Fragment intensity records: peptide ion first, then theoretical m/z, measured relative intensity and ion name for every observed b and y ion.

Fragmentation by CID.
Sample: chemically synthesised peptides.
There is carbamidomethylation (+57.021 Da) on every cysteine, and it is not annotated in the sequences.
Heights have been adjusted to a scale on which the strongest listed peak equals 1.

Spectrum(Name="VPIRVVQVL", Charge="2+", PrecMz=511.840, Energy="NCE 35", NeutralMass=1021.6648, productMz=[923.604,891.577,826.551,792.509,713.467,664.450,565.382,557.366,466.314,462.305,458.297,446.292,396.758,359.229,357.237,310.213,283.195,231.170,197.128], height=[0.023,0.127,0.042,0.527,0.025,0.274,0.075,0.007,0.088,0.241,0.024,1.000,0.831,0.104,0.001,0.116,0.002,0.154,0.049], annotation=["y8","b8","y7","b7","y6","b6","b5","y5","b4","y8^2","y4","b8^2","b7^2","y3","y6^2","b3","b5^2","y2","b2"])

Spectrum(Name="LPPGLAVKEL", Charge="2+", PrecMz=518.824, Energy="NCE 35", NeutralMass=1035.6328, productMz=[923.556,905.545,826.503,776.503,729.451,672.429,648.408,559.345,549.340,488.308,478.302,462.282,453.276,413.755,389.239,365.229,365.218,336.718,308.197,280.176,261.145,211.144], height=[0.016,0.028,0.905,0.073,0.035,0.014,0.102,0.069,0.040,0.043,0.069,1.000,0.143,0.335,0.083,0.014,0.014,0.002,0.012,0.001,0.018,0.191], annotation=["y9","b9","y8","b8","y7","y6","b7","y5","b6","y4","b5","y9^2","b9^2","y8^2","y3","y7^2","b4","y6^2","b3","y5^2","y2","b2"])

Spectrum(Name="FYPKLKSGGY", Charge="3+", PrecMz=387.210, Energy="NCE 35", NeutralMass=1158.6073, productMz=[849.483,752.430,649.371,624.335,536.287,511.251,506.777,489.774,432.753,425.245,408.192,389.237,383.156,376.719,325.189,312.671,311.139,268.647,256.129,239.103,182.081], height=[0.001,0.004,0.001,0.045,0.003,0.017,0.218,0.072,0.006,1.000,0.003,0.001,0.001,0.031,0.007,0.057,0.143,0.007,0.003,0.021,0.147], annotation=["y8","y7","b5","y6","b4","y5","y9^2","b9^2","b7^2","y8^2","b3","b6^2","y4","y7^2","b5^2","y6^2","b2","b4^2","y5^2","y2","y1"])

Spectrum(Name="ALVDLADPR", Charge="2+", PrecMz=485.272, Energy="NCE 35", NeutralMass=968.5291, productMz=[898.499,795.425,785.415,698.372,686.347,583.345,571.320,512.308,458.236,449.753,399.224,393.211,387.199,343.677,286.164,284.197,272.172,185.128,175.119], height=[0.001,0.003,0.448,0.788,0.466,0.338,0.129,0.315,0.427,0.024,0.105,0.244,0.275,0.006,0.002,0.123,1.000,0.149,0.030], annotation=["y8","b8","y7","b7","y6","b6","y5","b5","y4","y8^2","b4","y7^2","y3","y6^2","y5^2","b3","y2","b2","y1"])

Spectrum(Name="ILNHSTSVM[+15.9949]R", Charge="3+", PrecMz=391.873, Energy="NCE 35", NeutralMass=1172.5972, productMz=[753.389,696.334,666.357,609.302,565.309,530.764,508.255,478.277,474.222,426.732,421.223,417.200,377.198,341.218,333.682,322.154,305.155,283.158,254.631,227.175,211.115,175.119], height=[0.006,0.026,0.027,0.030,0.013,0.386,0.130,0.038,1.000,0.021,0.059,0.074,0.074,0.013,0.043,0.099,0.015,0.017,0.039,0.127,0.024,0.044], annotation=["b7","y6","b6","y5","b5","y9^2","y4","b4","y8^2","b8^2","y3","y7^2","b7^2","b3","b6^2","y2","y5^2","b5^2","y4^2","b2","y3^2","y1"])

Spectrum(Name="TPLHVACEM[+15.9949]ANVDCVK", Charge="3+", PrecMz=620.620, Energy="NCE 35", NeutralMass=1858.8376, productMz=[1240.545,1126.502,1081.465,1055.465,952.423,908.429,879.902,857.373,831.376,807.839,805.387,779.387,774.834,734.350,727.824,706.304,670.310,656.770,620.776,620.307,619.356,563.755,548.319,541.236,528.236,521.239,476.715,454.718,449.251,406.212,403.197,390.197,367.679,312.192,310.182,261.123,246.181,225.129,199.108], height=[0.004,0.065,0.027,0.090,0.123,0.194,0.050,0.437,0.080,0.112,0.674,0.179,0.064,0.805,0.114,0.014,0.771,0.201,0.007,0.007,0.005,0.634,0.261,0.167,1.000,0.963,0.193,0.140,0.093,0.225,0.064,0.092,0.050,0.024,0.019,0.038,0.046,0.006,0.030], annotation=["b11","b10","y9","b9","y8","b8","y15^2","b15^2","y14^2","b14^2","y7","b7","y13^2","y6","b13^2","y12^2","b12^2","y11^2","b11^2","y5","b6","b10^2","b5","y9^2","b9^2","y4","y8^2","b8^2","b4","y3","y7^2","b7^2","y6^2","b3","b6^2","y4^2","y2","b4^2","b2"])

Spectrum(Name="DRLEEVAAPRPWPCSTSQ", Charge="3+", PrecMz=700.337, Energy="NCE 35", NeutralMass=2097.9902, productMz=[1286.595,1234.654,1215.557,1137.601,992.489,981.500,976.968,962.404,914.438,884.447,882.928,865.351,857.896,839.412,813.410,793.375,759.397,742.373,710.870,679.320,679.272,643.801,617.831,608.282,582.219,569.304,559.756,514.262,491.254,442.727,422.188,407.209,385.219,335.156,322.156,272.135,234.108], height=[0.002,0.002,0.018,0.001,0.013,0.005,1.000,0.089,0.054,0.100,0.209,0.026,0.053,0.227,0.075,0.023,0.034,0.023,0.916,0.538,0.538,0.093,0.059,0.087,0.044,0.242,0.029,0.023,0.005,0.040,0.026,0.018,0.001,0.031,0.004,0.004,0.047], annotation=["y11","b11","y10","b10","y17^2","b9","b17^2","y8","y16^2","b8","b15^2","y7","y15^2","b14^2","b7","y14^2","b13^2","b6","b12^2","y12^2","y6","y11^2","b11^2","y10^2","y5","b10^2","y9^2","b4","b9^2","b8^2","y4","b7^2","b3","y3","b5^2","b2","y2"])

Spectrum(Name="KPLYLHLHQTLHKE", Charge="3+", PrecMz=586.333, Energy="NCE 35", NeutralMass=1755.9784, productMz=[1418.754,1344.779,1255.691,1231.695,1142.607,1005.548,1002.588,892.464,865.529,814.949,805.470,766.423,755.405,752.445,741.422,709.881,672.893,628.349,627.346,616.351,615.386,571.807,565.827,526.298,503.277,502.302,501.798,446.735,433.268,413.214,378.206,339.239,314.177,308.197,276.155,226.155,207.111,170.123], height=[0.001,0.004,0.003,0.001,0.007,0.019,0.010,0.044,0.031,1.000,0.061,0.132,0.045,0.030,0.293,0.120,0.049,0.037,0.039,0.023,0.016,0.055,0.065,0.044,0.068,0.036,0.051,0.083,0.015,0.030,0.005,0.014,0.005,0.003,0.058,0.018,0.002,0.001], annotation=["y11","b11","y10","b10","y9","y8","b8","y7","b7","y13^2","b13^2","y12^2","y6","b6","b12^2","y11^2","b11^2","y10^2","y5","b10^2","b5","y9^2","b9^2","y4","y8^2","b4","b8^2","y7^2","b7^2","y3","y6^2","b3","y5^2","b5^2","y2","b2","y3^2","b3^2"])

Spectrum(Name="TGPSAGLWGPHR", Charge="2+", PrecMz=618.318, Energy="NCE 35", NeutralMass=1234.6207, productMz=[1077.559,1061.516,980.506,924.457,893.474,827.405,822.437,770.383,765.415,652.331,584.304,567.794,539.283,531.262,471.220,466.252,447.241,414.198,409.231,383.211,343.161,312.178,256.129,175.119], height=[0.030,0.112,0.078,0.009,0.252,0.035,0.739,0.119,0.131,0.517,0.102,0.144,1.000,0.016,0.026,0.569,0.021,0.077,0.220,0.001,0.021,0.020,0.008,0.017], annotation=["y10","b11","y9","b10","y8","b9","y7","b8","y6","y5","b7","y11^2","y10^2","b11^2","b6","y4","y8^2","b5","y3","y6^2","b4","y2","b3","y1"])

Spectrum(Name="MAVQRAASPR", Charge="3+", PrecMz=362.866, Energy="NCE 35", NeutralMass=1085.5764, productMz=[728.387,657.379,657.350,586.313,501.278,478.275,442.757,430.241,430.212,408.213,393.222,359.204,329.193,329.179,302.153,293.660,272.172,203.085,180.106,175.119,136.589], height=[0.001,0.003,0.003,0.001,0.013,1.000,0.985,0.028,0.028,0.023,0.168,0.002,0.061,0.061,0.035,0.020,0.018,0.164,0.001,0.164,0.002], annotation=["b7","y6","b6","b5","y5","y9^2","y8^2","y4","b4","b8^2","y7^2","y3","y6^2","b6^2","b3","b5^2","y2","b2","y3^2","y1","y2^2"])

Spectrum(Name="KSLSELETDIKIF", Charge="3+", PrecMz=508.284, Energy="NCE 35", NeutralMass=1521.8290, productMz=[1244.673,1194.625,1116.578,1107.593,1003.494,978.551,888.467,865.467,787.420,736.424,697.874,679.382,658.377,635.376,622.840,597.816,558.793,554.300,545.293,520.349,502.251,489.779,444.737,433.237,416.250,407.265,394.213,368.716,329.692,329.218,318.192,279.170,273.150,260.678,216.134,204.136,166.086], height=[0.001,0.001,0.018,0.001,0.011,0.002,0.010,0.017,0.176,0.193,0.006,0.669,0.158,0.179,0.126,0.013,0.027,0.004,0.172,0.165,1.000,0.075,0.093,0.053,0.030,0.083,0.153,0.296,0.048,0.048,0.025,0.060,0.001,0.007,0.010,0.001,0.130], annotation=["b11","y10","b10","y9","b9","y8","b8","y7","b7","y6","y12^2","b12^2","b6","y5","b11^2","y10^2","b10^2","y9^2","b5","y4","b9^2","y8^2","b8^2","y7^2","b4","y3","b7^2","y6^2","b6^2","b3","y5^2","y2","b5^2","y4^2","b2","y3^2","y1"])

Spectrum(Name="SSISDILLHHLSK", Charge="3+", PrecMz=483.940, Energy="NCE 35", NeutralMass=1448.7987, productMz=[1103.584,966.525,960.599,847.515,829.467,734.431,716.383,681.891,652.354,638.375,621.347,608.838,603.298,581.833,552.296,538.317,490.214,484.288,483.766,480.803,424.261,375.187,367.719,347.229,311.177,288.155,234.145,175.071,147.113], height=[0.001,0.001,0.001,0.002,0.001,0.010,0.002,0.093,0.007,1.000,0.012,0.004,0.004,0.407,0.002,0.048,0.001,0.001,0.001,0.004,0.013,0.008,0.013,0.005,0.005,0.009,0.004,0.055,0.015], annotation=["b10","b9","y8","y7","b8","y6","b7","y12^2","b12^2","y11^2","y5","b11^2","b6","y10^2","b10^2","y9^2","b5","y4","b9^2","y8^2","y7^2","b4","y6^2","y3","y5^2","b3","y2","b2","y1"])